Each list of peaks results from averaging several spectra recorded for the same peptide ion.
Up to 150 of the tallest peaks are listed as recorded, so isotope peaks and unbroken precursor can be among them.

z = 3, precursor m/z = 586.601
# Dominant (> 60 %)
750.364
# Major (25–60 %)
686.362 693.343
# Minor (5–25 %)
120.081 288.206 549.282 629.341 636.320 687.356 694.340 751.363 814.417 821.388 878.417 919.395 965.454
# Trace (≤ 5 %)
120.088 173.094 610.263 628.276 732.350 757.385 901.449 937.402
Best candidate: ATSSAGGGGFSGAGGSNM[Oxidation]LR, highly likely, 90%
Modified residues: oxidation on M18
Calculated mass: 1756.7799 Da
Matched intensity: 97%
Bond coverage: 9 of 19
Identified fragments:
y7	750.364
y7-CH4SO	686.362
y6	693.343
y9	878.417
y5	636.320
y7 M+1	751.363
y10	965.454
y6-CH4SO	629.341
immonium F	120.081
y9-CH4SO	814.417
b12-H2O	919.395
y2	288.206
y7-CH4SO M+1	687.356
y6 M+1	694.340
y8	821.388
y4	549.282
y10-CH4SO	901.449
b12	937.402
b2	173.094
b9-H2O	628.276
y7-H2O	732.350

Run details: Taxon: Zea mays. Which fragmentation method? CID.